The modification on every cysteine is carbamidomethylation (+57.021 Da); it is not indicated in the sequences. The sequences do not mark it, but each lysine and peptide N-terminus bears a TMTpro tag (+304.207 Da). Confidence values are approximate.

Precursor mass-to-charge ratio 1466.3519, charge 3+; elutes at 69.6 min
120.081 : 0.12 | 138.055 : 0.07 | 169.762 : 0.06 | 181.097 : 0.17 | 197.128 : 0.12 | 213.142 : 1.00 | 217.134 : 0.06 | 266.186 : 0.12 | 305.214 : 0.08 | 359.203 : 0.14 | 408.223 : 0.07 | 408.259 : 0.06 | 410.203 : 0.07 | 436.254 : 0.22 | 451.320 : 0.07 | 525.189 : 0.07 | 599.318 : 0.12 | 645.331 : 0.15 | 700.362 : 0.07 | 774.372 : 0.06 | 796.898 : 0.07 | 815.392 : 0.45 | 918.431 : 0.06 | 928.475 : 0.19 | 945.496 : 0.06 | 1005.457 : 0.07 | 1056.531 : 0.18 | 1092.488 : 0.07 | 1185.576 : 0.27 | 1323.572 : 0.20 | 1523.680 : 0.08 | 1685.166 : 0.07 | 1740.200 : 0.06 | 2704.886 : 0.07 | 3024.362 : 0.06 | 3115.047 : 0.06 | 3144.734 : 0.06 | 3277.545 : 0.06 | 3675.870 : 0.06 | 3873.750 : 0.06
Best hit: MYTDIQEPM(ox)LNAAQEQFGGNPFATVGSSSSSGEGTQPSR
P(correct): 0.90
Mods: oxidation on M9
Chemical formula: C179[13C]7H287N49[15N]2O68S2
Calculated mass: 4396.0184 Da
Precursor mass error: +3.5 ppm
Bonds covered: 15 of 38
Source protein: Ubiquilin 2 (Ubqln2, D4AA63)
Organism: Rattus norvegicus
Labelled peaks:
y3: 359.203
y6: 645.331
y7: 774.372
y9: 918.431
y10: 1005.457
y11: 1092.488
y14: 1323.572
y16: 1523.680
b1: 436.254
b2: 599.318
b3: 700.362
b4: 815.392
b5: 928.475
b6: 1056.531
b7: 1185.576
a1: 408.259
Imm-F: 120.081
whole tag: 305.214

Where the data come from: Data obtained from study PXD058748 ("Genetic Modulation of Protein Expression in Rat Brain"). Biological source: Rattus norvegicus. Sample details: material: whole brain. Protease used: trypsin. The instrument was Orbitrap Fusion, and the fragmentation method was HCD.